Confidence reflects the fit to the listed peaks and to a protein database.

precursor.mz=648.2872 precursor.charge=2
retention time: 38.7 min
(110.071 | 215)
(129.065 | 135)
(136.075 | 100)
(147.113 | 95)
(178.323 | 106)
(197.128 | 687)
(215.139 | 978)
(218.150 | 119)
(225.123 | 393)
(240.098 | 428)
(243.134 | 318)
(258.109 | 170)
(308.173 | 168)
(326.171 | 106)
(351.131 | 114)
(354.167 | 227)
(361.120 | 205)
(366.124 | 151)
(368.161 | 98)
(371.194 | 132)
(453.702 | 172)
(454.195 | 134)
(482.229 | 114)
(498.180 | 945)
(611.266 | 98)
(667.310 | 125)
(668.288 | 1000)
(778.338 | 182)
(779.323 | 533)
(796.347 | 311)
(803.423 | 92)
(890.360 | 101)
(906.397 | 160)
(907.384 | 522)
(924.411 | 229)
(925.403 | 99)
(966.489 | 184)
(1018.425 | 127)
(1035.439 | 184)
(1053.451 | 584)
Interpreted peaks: imm(H) = 110.071, a2 = 215.139, b2-H2O = 225.123, internal EQ-H2O = 240.098, b2 = 243.134, internal EQ = 258.109, internal GIH = 308.173, b3-H2O = 354.167, y2 = 361.120, internal HC[+125.0477] = 366.124, internal LEQ = 371.194, y7-NH3^2 = 454.195, b4-H2O = 482.229, y3 = 498.180, y4 = 611.266, b6-H2O = 667.310, y5 = 668.288, y6-NH3 = 779.323, y6 = 796.347, y7-NH3 = 907.384, y7 = 924.411, y8-H2O = 1035.439, y8 = 1053.451
Rank 1: ELEQQGIHC[+125.0477]N
Probability correct: 99%
Chemical formula: C53H82N16O20S
Monoisotopic mass: 1294.5612 Da
Precursor mass error: -1.0 ppm
Backbone bonds with an ion: 7 of 9
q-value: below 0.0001
Measured neutral mass: 1294.560 Da
Order not shown by the fragments: E1-L2, C9-N10

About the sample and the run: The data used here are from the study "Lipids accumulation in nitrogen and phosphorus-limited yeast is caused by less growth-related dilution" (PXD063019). Species in the dataset: Yarrowia lipolytica and Rhodotorula toruloides. Digestion: trypsin. Fragmentation mode: HCD.